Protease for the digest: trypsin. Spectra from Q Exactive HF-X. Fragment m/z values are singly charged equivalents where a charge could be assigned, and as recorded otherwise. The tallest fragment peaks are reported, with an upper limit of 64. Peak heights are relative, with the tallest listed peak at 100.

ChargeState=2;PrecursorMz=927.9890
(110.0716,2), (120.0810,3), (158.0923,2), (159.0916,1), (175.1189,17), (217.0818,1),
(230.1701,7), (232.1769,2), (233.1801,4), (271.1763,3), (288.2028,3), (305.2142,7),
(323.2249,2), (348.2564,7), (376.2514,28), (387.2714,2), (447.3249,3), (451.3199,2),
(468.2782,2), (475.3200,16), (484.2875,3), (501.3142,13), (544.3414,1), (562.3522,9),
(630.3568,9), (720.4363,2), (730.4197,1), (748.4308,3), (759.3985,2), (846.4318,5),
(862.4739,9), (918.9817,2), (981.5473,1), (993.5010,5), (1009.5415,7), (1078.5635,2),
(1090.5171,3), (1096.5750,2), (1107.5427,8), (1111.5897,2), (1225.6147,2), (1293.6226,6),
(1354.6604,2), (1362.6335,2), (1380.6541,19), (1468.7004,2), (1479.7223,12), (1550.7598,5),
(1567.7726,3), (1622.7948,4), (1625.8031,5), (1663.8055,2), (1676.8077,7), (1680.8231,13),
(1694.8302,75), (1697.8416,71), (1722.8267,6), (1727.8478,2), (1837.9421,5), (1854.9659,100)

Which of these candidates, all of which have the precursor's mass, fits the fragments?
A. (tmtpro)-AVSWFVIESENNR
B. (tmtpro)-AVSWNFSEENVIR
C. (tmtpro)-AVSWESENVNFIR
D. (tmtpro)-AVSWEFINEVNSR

Candidate B: (tmtpro)-AVSWNFSEENVIR. Ion matches (b and y): 10 for A, 23 for B, 12 for C and 10 for D.

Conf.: 0.99
Annotated peaks: 120.08 (immonium F), 158.09 (y1-NH3), 159.09 (immonium W), 175.12 (y1), 217.08 (internal SE), 271.18 (y2-NH3), 288.20 (y2), 305.21 (tag ion), 348.26 (a1), 376.25 (b1), 387.27 (y3), 447.32 (a2), 475.32 (b2), 484.29 (y4-NH3), 501.31 (y4), 544.34 (b3-H2O), 562.35 (b3), 630.36 (y5), 720.44 (a4), 730.42 (b4-H2O), 748.43 (b4), 759.40 (y6), 846.43 (y7), 862.47 (b5), 918.98 (precursor-H2O++), 981.55 (a6), 993.50 (y8), 1009.54 (b6), 1078.56 (b7-H2O), 1090.52 (y9-NH3), 1096.58 (b7), 1107.54 (y9), 1225.61 (b8), 1293.62 (y10), 1354.66 (b9), 1362.63 (y11-H2O), 1380.65 (y11), 1468.70 (b10), 1479.72 (y12), 1567.77 (b11), 1854.97 (precursor)